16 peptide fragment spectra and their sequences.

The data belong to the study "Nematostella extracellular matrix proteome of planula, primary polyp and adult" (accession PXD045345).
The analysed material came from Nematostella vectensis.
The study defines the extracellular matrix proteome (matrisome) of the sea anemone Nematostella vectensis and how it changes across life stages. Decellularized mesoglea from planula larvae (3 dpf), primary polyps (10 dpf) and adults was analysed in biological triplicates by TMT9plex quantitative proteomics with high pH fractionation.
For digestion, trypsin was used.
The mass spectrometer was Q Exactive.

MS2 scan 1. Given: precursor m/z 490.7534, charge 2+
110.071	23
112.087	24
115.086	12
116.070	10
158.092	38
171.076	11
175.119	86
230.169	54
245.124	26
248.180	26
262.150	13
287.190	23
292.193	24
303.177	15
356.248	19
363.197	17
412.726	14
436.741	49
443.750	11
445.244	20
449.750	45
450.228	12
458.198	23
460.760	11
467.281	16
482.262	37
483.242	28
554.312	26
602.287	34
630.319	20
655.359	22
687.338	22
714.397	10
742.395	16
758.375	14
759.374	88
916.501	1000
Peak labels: 175.119 y1; 262.150 y2; 363.197 y3; 450.228 y4; 287.190 b1; 158.092 y1-NH3; 245.124 y2-NH3; 630.319 y6-CH4SO; 467.281 b3-CH4SO; 554.312 b4-CH4SO; 655.359 b5-CH4SO; 742.395 b6-CH4SO; 356.248 a2; 112.087 imm R-NH3; 230.169 tag ion
Best match: (tmt)-GPM(ox)STSR (confidence 90%)
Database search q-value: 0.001

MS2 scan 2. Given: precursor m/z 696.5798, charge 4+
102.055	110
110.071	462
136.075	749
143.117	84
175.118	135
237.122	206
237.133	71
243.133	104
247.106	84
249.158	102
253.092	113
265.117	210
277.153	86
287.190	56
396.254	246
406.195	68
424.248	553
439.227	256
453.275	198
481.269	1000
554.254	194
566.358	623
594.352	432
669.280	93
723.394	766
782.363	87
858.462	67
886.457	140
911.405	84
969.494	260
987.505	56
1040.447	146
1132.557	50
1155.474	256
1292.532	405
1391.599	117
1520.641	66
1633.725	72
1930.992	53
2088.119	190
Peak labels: 175.118 y1; 439.227 y3; 554.254 y4; 669.280 y5; 782.363 y6; 911.405 y7; 1040.447 y8; 1155.474 y9; 1292.532 y10; 1391.599 y11; 1520.641 y12; 1633.725 y13; 287.190 b1; 424.248 b2; 481.269 b3; 594.352 b4; 723.394 b5; 886.457 b6; 987.505 b7; 969.494 b7-H2O; 1132.557 b8-H2O; 396.254 a2; 453.275 a3; 566.358 a4; 858.462 a6; 237.122 int. YT-CO; 237.133 int. VH; 243.133 int. LE; 247.106 int. YT-H2O; 249.158 int. YL-CO; 253.092 int. HD; 265.117 int. YT; 277.153 int. YL; 406.195 int. LEY; 102.055 imm E; 110.071 imm H; 136.075 imm Y
Best match: (tmt)-GHGLEYTYLEVHDEEIDDYTR (confidence 99%)
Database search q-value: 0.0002

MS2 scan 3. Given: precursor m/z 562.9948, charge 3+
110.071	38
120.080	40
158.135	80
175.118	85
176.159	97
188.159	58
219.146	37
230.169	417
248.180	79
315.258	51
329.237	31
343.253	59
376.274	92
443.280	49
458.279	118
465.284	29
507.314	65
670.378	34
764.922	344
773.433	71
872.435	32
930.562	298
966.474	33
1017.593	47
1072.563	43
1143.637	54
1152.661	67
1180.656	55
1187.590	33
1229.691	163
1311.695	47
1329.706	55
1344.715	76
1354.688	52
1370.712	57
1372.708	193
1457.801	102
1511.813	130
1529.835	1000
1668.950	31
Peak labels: 376.274 y1; 507.314 y2; 670.378 y3; 872.435 y5; 1229.691 y6; 1344.715 y7; 343.253 b1; 458.279 b2; 930.562 b4; 1017.593 b5; 1180.656 b6; 1311.695 b7; 315.258 a1; 1152.661 a6; 230.169 tag ion
Best match: (tmt)-IDK(tmt)DSYMK(tmt) (confidence 99%)
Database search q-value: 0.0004

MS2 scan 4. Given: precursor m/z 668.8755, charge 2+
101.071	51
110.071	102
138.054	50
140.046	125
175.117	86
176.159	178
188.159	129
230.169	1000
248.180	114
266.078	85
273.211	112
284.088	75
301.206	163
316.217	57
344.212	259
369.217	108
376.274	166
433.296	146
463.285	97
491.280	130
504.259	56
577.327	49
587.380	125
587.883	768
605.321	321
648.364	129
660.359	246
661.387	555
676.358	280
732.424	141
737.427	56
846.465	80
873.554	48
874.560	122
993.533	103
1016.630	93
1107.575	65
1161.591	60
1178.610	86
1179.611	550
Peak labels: 376.274 y1; 433.296 y2; 661.387 y4; 732.424 y5; 846.465 y6; 993.533 y7; 344.212 b1; 491.280 b2; 605.321 b3; 676.358 b4; 316.217 a1; 463.285 a2; 577.327 a3; 648.364 a4; 660.359 p-NH3^2+; 230.169 tag ion
Best match: (tmt)-NFNAPMGK(tmt) (confidence 99%)
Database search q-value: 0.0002

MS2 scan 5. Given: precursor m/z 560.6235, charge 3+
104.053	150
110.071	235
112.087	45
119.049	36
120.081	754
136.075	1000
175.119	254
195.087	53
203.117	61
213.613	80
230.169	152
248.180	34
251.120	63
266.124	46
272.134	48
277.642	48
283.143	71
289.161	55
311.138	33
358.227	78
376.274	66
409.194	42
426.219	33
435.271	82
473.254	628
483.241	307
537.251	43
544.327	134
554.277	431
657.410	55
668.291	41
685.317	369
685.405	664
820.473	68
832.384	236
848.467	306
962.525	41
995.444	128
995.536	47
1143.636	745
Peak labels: 175.119 y1; 289.161 y2; 426.219 y3; 213.613 y3^2+; 483.241 y4; 554.277 y5; 277.642 y5^2+; 685.317 y6; 832.384 y7; 995.444 y8; 358.227 b1; 473.254 b2; 685.405 b4; 848.467 b5; 995.536 b6; 272.134 y2-NH3; 409.194 y3-NH3; 537.251 y5-NH3; 668.291 y6-NH3; 544.327 a3; 657.410 a4; 820.473 a5; 195.087 int. GH; 266.124 int. AGH; 283.143 int. YF-CO; 311.138 int. YF; 104.053 imm M; 110.071 imm H; 112.087 imm R-NH3; 120.081 imm F; 136.075 imm Y; 230.169 tag ion
Best match: (tmt)-QDVIYFMAGHNR (confidence 99%)
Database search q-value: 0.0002

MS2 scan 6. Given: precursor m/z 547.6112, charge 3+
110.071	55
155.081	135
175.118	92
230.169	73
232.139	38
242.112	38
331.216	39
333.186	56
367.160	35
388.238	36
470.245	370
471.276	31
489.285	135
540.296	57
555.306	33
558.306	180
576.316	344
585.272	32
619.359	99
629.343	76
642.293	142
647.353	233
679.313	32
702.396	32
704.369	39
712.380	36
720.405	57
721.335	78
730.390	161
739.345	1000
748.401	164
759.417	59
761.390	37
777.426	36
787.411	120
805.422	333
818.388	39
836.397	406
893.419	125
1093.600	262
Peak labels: 175.118 y1; 232.139 y2; 333.186 y3; 470.245 y4; 585.272 y5; 642.293 y6; 739.345 y7; 836.397 y8; 893.419 y9; 331.216 b1; 388.238 b2; 489.285 b3; 576.316 b4; 647.353 b5; 748.401 b6; 805.422 b7; 721.335 y7-H2O; 818.388 y8-H2O; 471.276 b3-H2O; 558.306 b4-H2O; 629.343 b5-H2O; 730.390 b6-H2O; 787.411 b7-H2O; 619.359 a5; 720.405 a6; 777.426 a7; 155.081 int. GP; 367.160 int. PPGD; 110.071 imm H; 230.169 tag ion
Best match: (tmt)-TGTSATGPPGDHTGR (confidence 99%)
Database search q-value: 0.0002

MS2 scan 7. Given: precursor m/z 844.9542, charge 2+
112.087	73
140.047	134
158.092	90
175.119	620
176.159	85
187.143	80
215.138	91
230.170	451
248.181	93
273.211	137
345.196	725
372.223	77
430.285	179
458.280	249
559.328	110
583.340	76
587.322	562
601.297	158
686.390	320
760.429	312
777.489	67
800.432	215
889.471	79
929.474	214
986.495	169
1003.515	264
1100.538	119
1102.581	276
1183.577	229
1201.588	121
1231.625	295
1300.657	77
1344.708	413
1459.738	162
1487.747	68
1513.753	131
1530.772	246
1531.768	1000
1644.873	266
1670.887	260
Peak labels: 175.119 y1; 760.429 y7; 889.471 y8; 1003.515 y9; 1102.581 y10; 1231.625 y11; 1344.708 y12; 345.196 b1; 458.280 b2; 587.322 b3; 686.390 b4; 800.432 b5; 929.474 b6; 986.495 b7; 1100.538 b8; 1201.588 b9; 1300.657 b10; 158.092 y1-NH3; 372.223 y3-NH3; 1183.577 b9-H2O; 430.285 a2; 559.328 a3; 187.143 int. TL-CO; 215.138 int. TL; 112.087 imm R-NH3; 230.170 tag ion
Best match: (tmt)-DIEVNEGNTVTLR (confidence 99%)
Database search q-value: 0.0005

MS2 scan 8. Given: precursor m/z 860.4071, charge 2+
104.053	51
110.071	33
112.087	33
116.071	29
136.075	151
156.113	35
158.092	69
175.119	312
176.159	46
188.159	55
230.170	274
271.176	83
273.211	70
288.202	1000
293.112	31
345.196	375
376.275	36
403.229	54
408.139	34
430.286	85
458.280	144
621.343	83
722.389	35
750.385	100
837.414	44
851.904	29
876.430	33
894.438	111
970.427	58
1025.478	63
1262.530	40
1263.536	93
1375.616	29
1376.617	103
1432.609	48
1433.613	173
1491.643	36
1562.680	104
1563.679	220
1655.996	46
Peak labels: 175.119 y1; 288.202 y2; 403.229 y3; 970.427 y8; 1262.530 y10; 1375.616 y11; 345.196 b1; 458.280 b2; 621.343 b3; 750.385 b4; 837.414 b5; 894.438 b6; 1025.478 b7; 1432.609 b10; 158.092 y1-NH3; 271.176 y2-NH3; 876.430 b6-H2O; 430.286 a2; 722.389 a4; 293.112 int. YE; 408.139 int. YED; 104.053 imm M; 112.087 imm R-NH3; 136.075 imm Y; 230.170 tag ion
Best match: (tmt)-DIYESGMYEDLR (confidence 99%)
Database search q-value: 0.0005

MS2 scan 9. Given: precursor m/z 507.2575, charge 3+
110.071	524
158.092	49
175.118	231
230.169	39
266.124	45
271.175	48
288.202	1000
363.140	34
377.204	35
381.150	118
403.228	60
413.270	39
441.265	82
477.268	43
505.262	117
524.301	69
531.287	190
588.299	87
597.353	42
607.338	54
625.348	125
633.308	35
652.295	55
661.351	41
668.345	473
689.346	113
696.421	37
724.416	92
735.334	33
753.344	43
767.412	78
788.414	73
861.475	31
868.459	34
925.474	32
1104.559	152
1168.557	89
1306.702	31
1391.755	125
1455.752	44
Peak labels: 175.118 y1; 288.202 y2; 403.228 y3; 531.287 y4; 668.345 y5; 767.412 y6; 868.459 y7; 377.204 b1; 505.262 b2; 652.295 b3; 753.344 b4; 158.092 y1-NH3; 271.175 y2-NH3; 441.265 b2-CH4SO; 588.299 b3-CH4SO; 689.346 b4-CH4SO; 735.334 b4-H2O; 788.414 b5-CH4SO; 925.474 b6-CH4SO; 1168.557 b8-CH4SO; 477.268 a2; 266.124 int. HQ; 381.150 int. HQD; 110.071 imm H; 230.169 tag ion
Best match: (tmt)-M(ox)QM(ox)TVHQDIR (confidence 99%)
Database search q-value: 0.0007

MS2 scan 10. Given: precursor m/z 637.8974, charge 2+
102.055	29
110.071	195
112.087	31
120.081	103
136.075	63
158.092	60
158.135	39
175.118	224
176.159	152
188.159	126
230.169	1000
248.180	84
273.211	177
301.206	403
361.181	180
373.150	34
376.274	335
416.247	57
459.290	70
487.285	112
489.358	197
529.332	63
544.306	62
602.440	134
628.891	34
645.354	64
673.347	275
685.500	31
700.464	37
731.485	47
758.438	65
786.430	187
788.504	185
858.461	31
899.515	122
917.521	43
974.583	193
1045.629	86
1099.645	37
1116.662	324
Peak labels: 376.274 y1; 489.358 y2; 602.440 y3; 731.485 y4; 788.504 y5; 974.583 y6; 301.206 b1; 487.285 b2; 544.306 b3; 673.347 b4; 786.430 b5; 899.515 b6; 273.211 a1; 459.290 a2; 645.354 a4; 758.438 a5; 628.891 p-H2O^2+; 373.150 int. WGE; 102.055 imm E; 230.169 tag ion
Best match: (tmt)-AWGEILK(tmt) (confidence 99%)
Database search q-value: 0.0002

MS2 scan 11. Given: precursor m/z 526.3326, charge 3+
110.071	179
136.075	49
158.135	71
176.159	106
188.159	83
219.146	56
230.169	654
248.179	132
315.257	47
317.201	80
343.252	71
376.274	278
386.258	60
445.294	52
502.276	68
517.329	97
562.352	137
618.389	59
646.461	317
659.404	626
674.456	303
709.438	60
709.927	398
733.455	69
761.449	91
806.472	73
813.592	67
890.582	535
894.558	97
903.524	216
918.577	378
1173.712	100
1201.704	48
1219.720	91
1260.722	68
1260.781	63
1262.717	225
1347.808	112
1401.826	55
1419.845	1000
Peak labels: 376.274 y1; 562.352 y2; 659.404 y3; 806.472 y4; 903.524 y5; 1260.781 y6; 317.201 b1; 674.456 b2; 386.258 b3^2+; 918.577 b4; 1201.704 b6; 646.461 a2; 890.582 a4; 1173.712 a6; 230.169 tag ion
Best match: (tmt)-SK(tmt)PFPWK(tmt) (confidence 99%)
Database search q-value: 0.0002

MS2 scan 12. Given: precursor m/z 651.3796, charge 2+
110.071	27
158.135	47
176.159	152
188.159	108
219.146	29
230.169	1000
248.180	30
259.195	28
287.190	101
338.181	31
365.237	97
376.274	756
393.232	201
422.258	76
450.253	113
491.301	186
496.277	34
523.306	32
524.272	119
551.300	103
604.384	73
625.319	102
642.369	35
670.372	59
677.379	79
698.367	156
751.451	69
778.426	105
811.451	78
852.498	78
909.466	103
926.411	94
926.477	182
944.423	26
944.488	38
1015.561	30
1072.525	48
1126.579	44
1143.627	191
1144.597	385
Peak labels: 376.274 y1; 491.301 y2; 604.384 y3; 751.451 y4; 852.498 y5; 1015.561 y6; 287.190 b1; 450.253 b2; 551.300 b3; 698.367 b4; 811.451 b5; 926.477 b6; 259.195 a1; 422.258 a2; 523.306 a3; 670.372 a4; 642.369 p-H2O^2+; 230.169 tag ion
Best match: (tmt)-GYTFIDK(tmt) (confidence 99%)
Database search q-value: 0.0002

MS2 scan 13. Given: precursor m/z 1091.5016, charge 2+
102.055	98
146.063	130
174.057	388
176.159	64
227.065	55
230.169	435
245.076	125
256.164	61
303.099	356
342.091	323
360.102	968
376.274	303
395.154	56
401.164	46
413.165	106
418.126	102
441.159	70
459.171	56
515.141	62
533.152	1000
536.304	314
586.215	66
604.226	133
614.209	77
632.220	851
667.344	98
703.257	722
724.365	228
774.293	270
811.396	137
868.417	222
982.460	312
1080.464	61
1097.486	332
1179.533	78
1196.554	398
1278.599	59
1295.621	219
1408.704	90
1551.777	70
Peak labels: 376.274 y1; 536.304 y2; 667.344 y3; 724.365 y4; 811.396 y5; 868.417 y6; 982.460 y7; 1097.486 y8; 1196.554 y9; 1295.621 y10; 1408.704 y11; 174.057 b1; 303.099 b2; 418.126 b3; 533.152 b4; 632.220 b5; 703.257 b6; 774.293 b7; 1080.464 y8-NH3; 1179.533 y9-NH3; 1278.599 y10-NH3; 515.141 b4-H2O; 614.209 b5-H2O; 146.063 a1; 604.226 a5; 227.065 int. ED-H2O; 245.076 int. ED; 256.164 int. AAL; 342.091 int. EDD-H2O; 360.102 int. EDD; 401.164 int. DDVA; 459.171 int. EDDV; 102.055 imm E; 230.169 tag ion
Best match: (ac)-MEDDVAALVVDNGSGMC(cam)K(tmt) (confidence 99%)
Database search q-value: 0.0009

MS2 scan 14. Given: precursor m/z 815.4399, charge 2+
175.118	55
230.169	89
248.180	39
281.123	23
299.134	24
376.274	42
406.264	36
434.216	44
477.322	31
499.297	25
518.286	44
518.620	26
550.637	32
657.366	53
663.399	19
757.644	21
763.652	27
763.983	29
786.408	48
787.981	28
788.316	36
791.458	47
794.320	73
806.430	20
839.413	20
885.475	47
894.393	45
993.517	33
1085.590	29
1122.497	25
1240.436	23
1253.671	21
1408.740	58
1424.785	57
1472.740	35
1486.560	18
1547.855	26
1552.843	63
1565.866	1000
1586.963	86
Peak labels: 376.274 y1; 477.322 y2; 663.399 y3; 791.458 y4; 993.517 y6; 1253.671 y8; 839.413 b5; 806.430 p-H2O^2+; 230.169 tag ion
Best match: (tmt)-M(ox)FISDQWTK(tmt) (confidence 90%)
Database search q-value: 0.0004

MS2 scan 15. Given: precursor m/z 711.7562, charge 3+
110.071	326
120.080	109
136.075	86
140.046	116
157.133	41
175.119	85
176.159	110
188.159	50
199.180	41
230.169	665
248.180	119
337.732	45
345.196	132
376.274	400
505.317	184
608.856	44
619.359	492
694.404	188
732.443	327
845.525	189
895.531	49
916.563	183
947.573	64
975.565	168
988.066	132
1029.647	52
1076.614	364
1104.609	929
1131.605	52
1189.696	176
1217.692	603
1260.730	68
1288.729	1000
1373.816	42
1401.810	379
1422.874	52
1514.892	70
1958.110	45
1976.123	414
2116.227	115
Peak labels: 376.274 y1; 505.317 y2; 619.359 y3; 732.443 y4; 845.525 y5; 916.563 y6; 1029.647 y7; 345.196 b1; 975.565 b4; 1104.609 b5; 1217.692 b6; 1288.729 b7; 1401.810 b8; 1514.892 b9; 947.573 a4; 1076.614 a5; 1189.696 a6; 1260.730 a7; 1373.816 a8; 230.169 tag ion
Best match: (tmt)-DK(tmt)LC(cam)EIALLNEK(tmt) (confidence 99%)
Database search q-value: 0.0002

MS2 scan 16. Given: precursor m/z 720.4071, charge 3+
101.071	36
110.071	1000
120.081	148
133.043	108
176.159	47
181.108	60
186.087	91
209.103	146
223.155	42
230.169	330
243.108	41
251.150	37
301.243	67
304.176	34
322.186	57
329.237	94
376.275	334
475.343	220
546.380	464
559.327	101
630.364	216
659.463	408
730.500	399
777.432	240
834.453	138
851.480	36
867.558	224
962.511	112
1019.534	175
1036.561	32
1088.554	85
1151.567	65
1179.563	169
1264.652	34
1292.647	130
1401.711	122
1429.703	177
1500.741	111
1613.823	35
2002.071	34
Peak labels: 376.275 y1; 475.343 y2; 546.380 y3; 659.463 y4; 730.500 y5; 867.558 y6; 329.237 b1; 559.327 b3; 630.364 b4; 777.432 b5; 834.453 b6; 962.511 b7; 1019.534 b8; 1179.563 b9; 1292.647 b10; 1429.703 b11; 1500.741 b12; 1613.823 b13; 301.243 a1; 1151.567 a9; 1264.652 a10; 1401.711 a11; 181.108 int. HA-CO; 186.087 int. GQ; 209.103 int. HA; 223.155 int. LH-CO; 243.108 int. GQG; 251.150 int. LH; 322.186 int. LHA; 101.071 imm Q; 110.071 imm H; 120.081 imm F; 133.043 imm C(cam); 230.169 tag ion
Best match: (tmt)-VTEAFGQGC(cam)LHAIAVK(tmt) (confidence 99%)
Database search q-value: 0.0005